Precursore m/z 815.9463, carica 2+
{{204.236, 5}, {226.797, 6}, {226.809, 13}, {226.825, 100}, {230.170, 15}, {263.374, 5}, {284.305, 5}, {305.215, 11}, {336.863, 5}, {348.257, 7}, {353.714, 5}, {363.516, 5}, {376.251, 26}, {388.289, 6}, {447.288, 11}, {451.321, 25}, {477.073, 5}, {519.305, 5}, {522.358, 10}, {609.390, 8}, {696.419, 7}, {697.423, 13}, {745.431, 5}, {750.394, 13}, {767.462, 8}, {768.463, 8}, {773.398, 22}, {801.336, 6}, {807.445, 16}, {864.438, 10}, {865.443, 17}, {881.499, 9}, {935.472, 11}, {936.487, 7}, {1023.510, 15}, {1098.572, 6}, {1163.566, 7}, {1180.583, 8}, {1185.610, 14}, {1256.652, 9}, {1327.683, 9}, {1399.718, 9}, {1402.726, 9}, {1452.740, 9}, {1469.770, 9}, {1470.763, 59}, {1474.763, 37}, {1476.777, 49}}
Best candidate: (tmtpro)-AASSENASSAK(tmtpro) [0.99]
Molecular formula: C55[13C]14H117N15[15N]4O25
Theoretical neutral mass: 1629.8819 Da
Precursor error: -2.4 ppm
Bond coverage: 8 of 10
Peak annotations:
{{204.236, 5} (?), {226.797, 6} (?), {226.809, 13} (?), {226.825, 100} (?), {230.170, 15} (?), {263.374, 5} (?), {284.305, 5} (?), {305.215, 11} (intact tag), {336.863, 5} (?), {348.257, 7} (a1), {353.714, 5} (?), {363.516, 5} (?), {376.251, 26} (b1), {388.289, 6} (?), {447.288, 11} (b2), {451.321, 25} (y1), {477.073, 5} (?), {519.305, 5} (?), {522.358, 10} (y2), {609.390, 8} (y3), {696.419, 7} (y4), {697.423, 13} (?), {745.431, 5} (?), {750.394, 13} (b5), {767.462, 8} (y5), {768.463, 8} (?), {773.398, 22} (?), {801.336, 6} (?), {807.445, 16} (precursor-NH3++), {864.438, 10} (b6), {865.443, 17} (?), {881.499, 9} (y6), {935.472, 11} (b7), {936.487, 7} (?), {1023.510, 15} (?), {1098.572, 6} (?), {1163.566, 7} (?), {1180.583, 8} (b10), {1185.610, 14} (?), {1256.652, 9} (?), {1327.683, 9} (?), {1399.718, 9} (?), {1402.726, 9} (?), {1452.740, 9} (?), {1469.770, 9} (?), {1470.763, 59} (?), {1474.763, 37} (?), {1476.777, 49} (?)}

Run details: Enzyme used for proteolysis: trypsin. Data acquired on Orbitrap Fusion Lumos.